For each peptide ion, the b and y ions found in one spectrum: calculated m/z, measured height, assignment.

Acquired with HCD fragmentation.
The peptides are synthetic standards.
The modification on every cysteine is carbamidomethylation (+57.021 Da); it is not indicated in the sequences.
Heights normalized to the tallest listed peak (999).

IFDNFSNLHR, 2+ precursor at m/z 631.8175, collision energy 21
175.1190 (275) [y1]
261.1598 (399) [b2]
312.1779 (265) [y2]
376.1867 (205) [b3]
387.2063 (10) [y6(2+)]
425.2619 (98) [y3]
444.2278 (229) [y7(2+)]
490.2296 (113) [b4]
501.7412 (646) [y8(2+)]
539.3049 (118) [y4]
575.2755 (999) [y9(2+)]
626.3369 (645) [y5]
637.2980 (157) [b5]
724.3301 (18) [b6]
773.4053 (249) [y6]
838.3730 (26) [b7]
887.4482 (239) [y7]
951.4570 (59) [b8]
1002.4752 (750) [y8]
1088.5160 (155) [b9]
1149.5436 (111) [y9]

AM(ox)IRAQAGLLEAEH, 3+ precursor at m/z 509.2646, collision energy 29
156.0768 (999) [y1]
219.0798 (233) [b2]
243.1032 (5) [y4(2+)]
244.6361 (33) [b4(2+)]
280.1547 (15) [b5(2+)]
285.1194 (210) [y2]
299.6452 (257) [y5(2+)]
332.1638 (17) [b3]
344.1840 (297) [b6(2+)]
356.1565 (431) [y3]
379.7025 (171) [b7(2+)]
384.6980 (8) [y7(2+)]
408.2133 (267) [b8(2+)]
420.2165 (10) [y8(2+)]
464.7553 (82) [b9(2+)]
485.1991 (696) [y4]
488.2650 (406) [b4]
521.2973 (22) [b10(2+)]
559.3021 (58) [b5]
585.8186 (12) [b11(2+)]
597.8149 (119) [y11(2+)]
598.2831 (803) [y5]
654.3569 (539) [y12(2+)]
687.3607 (185) [b6]
711.3672 (115) [y6]
727.8746 (92) [y13(2+)]
758.3978 (89) [b7]
768.3887 (182) [y7]
815.4193 (523) [b8]
839.4258 (82) [y8]
928.5033 (268) [b9]
1038.5215 (6) [y10]
1041.5874 (15) [b10]
1170.6300 (4) [b11]

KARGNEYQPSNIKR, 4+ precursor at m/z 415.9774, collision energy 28
175.1190 (384) [y1]
208.6526 (67) [y3(2+)]
303.2139 (378) [y2]
309.1901 (91) [y5(2+)]
328.6774 (100) [b6(2+)]
357.7165 (999) [y6(2+)]
410.2090 (757) [b7(2+)]
474.2383 (627) [b8(2+)]
487.9234 (149) [y12(3+)]
496.2635 (121) [b13(3+)]
503.2774 (112) [y8(2+)]
511.6024 (970) [y13(3+)]
522.7647 (107) [b9(2+)]
530.3409 (579) [y4]
617.3729 (240) [y5]
714.4257 (591) [y6]
947.4694 (82) [b8]

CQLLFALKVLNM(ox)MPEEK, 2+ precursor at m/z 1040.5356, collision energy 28
147.1128 (65) [y1]
276.1554 (165) [y2]
289.0965 (456) [b2]
402.1806 (868) [b3]
502.2508 (999) [y4]
515.2646 (455) [b4]
633.2913 (149) [y5]
662.3331 (219) [b5]
733.3702 (414) [b6]
780.3267 (127) [y6]
839.9490 (58) [y14(2+)]
846.4542 (305) [b7]
894.3696 (333) [y7]
896.4910 (115) [y15(2+)]
967.4828 (160) [b16(2+)]
1007.4536 (364) [y8]
1073.6176 (287) [b9]
1106.5221 (382) [y9]
1186.7017 (320) [b10]
1234.6171 (412) [y10]
1347.7010 (241) [y11]
1418.7382 (299) [y12]
1565.8066 (299) [y13]
1578.8204 (173) [b13]

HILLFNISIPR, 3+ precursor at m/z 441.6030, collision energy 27
136.5895 (7) [y2(2+)]
175.1190 (62) [y1]
193.1315 (6) [y3(2+)]
239.1628 (6) [b4(2+)]
251.1503 (107) [b2]
272.1717 (229) [y2]
293.1896 (12) [y5(2+)]
312.6970 (21) [b5(2+)]
364.2343 (132) [b3]
369.7185 (6) [b6(2+)]
385.2558 (220) [y3]
426.2605 (7) [b7(2+)]
469.7766 (5) [b8(2+)]
472.2878 (999) [y4]
477.3184 (396) [b4]
585.3719 (168) [y5]
624.3868 (186) [b5]
699.4148 (68) [y6]
738.4297 (305) [b6]
851.5138 (8) [b7]
938.5458 (4) [b8]

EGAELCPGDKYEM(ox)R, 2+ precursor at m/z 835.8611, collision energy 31
175.1190 (48) [y1]
187.0713 (49) [b2]
258.1085 (160) [b3]
322.1544 (103) [y2]
387.1510 (294) [b4]
451.1969 (34) [y3]
500.2351 (130) [b5]
506.2318 (143) [y8(2+)]
586.2472 (168) [y9(2+)]
614.2603 (104) [y4]
642.7892 (101) [y10(2+)]
660.2657 (119) [b6]
707.3105 (36) [y11(2+)]
742.3552 (119) [y5]
914.4036 (113) [y7]
1011.4564 (999) [y8]
1171.4871 (278) [y9]
1220.5253 (125) [b11]
1284.5712 (49) [y10]
1349.5677 (32) [b12]